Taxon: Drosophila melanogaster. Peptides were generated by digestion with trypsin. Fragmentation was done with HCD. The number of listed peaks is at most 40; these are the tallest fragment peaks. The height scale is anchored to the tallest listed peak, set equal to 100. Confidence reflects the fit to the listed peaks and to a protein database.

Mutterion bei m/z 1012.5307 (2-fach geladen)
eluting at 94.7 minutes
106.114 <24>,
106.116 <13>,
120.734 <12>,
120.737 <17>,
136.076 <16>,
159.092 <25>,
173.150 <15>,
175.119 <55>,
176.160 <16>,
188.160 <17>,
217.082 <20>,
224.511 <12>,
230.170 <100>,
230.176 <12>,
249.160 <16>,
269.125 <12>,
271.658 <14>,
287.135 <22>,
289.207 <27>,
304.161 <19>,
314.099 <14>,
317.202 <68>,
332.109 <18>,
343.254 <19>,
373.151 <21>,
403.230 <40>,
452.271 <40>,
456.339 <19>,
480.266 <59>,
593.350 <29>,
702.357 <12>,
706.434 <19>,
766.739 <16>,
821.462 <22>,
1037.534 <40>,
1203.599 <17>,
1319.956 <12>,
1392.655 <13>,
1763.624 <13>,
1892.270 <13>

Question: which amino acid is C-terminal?
Arginine, R.

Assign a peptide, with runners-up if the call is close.
[TMT6plex]-SYIIDSEIVAWDVER (0.99)

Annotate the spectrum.
y1 175.12, y2 304.16, y3 403.23, y10 1203.60, b1 317.20, b2 480.27, b3 593.35, b4 706.43, b5 821.46, b7 1037.53, y2-NH3 287.14, a1 289.21, a2 452.27, SE internal 217.08, DSE-H2O internal 314.10, DSE internal 332.11, AWD internal 373.15, Y immonium 136.08, W immonium 159.09, cleaved tag 230.17

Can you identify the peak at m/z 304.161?
m/z 304.161 is assigned as y2, that is, the last 2 residues (ER), charge 1+.

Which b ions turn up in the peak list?
b1, b2, b3, b4, b5 and b7.

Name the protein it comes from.
DNA ligase 1 (DNAlig1, Q9W1H4), residues 442 to 456.

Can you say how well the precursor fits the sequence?
Against the calculated m/z of 1012.5305, the error is +0.2 ppm.